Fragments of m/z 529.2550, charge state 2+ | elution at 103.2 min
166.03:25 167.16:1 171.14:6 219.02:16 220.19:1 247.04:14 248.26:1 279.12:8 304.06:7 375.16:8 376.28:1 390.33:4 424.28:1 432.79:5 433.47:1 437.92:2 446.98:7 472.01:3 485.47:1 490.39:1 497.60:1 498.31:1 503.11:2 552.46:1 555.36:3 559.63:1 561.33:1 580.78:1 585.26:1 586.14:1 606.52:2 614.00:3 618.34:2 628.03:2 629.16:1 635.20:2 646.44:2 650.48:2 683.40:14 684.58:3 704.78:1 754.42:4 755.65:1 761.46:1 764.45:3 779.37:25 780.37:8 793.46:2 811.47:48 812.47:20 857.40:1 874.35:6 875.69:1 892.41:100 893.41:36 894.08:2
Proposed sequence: DMGAKFEIF
Probability correct: 99%
Lower-ranked matches: n/a
Mods: none | Molecular formula: C49H72N10O14S | Calculated monoisotopic mass: 1056.4950 Da | Precursor mass error: +0.4 ppm | Matched intensity: 83% | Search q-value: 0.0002 | Order not shown by the fragments: F6-E7
Interpreted peaks:
166.03,y1
279.12,y2
555.36,y4
683.40,y5
754.42,y6
811.47,y7
472.01,y8++
247.04,b2
304.06,b3
375.16,b4
779.37,b7
892.41,b8
874.35,b8-H2O
219.02,a2
376.28,b4 iso1
684.58,y5 iso1
780.37,b7 iso1
812.47,y7 iso1
893.41,b8 iso1

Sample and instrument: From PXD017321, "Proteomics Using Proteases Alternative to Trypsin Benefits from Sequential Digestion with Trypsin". Sample from Schizosaccharomyces pombe OY26. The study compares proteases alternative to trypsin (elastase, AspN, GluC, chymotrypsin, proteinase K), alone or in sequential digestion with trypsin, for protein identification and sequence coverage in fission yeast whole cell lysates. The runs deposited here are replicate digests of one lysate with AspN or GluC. The sample: strain: oy26; material: whole cell lysate; extract: in-gel digest with AspN. Proteins were subjected to digestion with Asp-N. Instrument: LTQ Orbitrap Elite (fragmentation by CID). Fragments were measured at unit resolution, so match them within 0.5 m/z.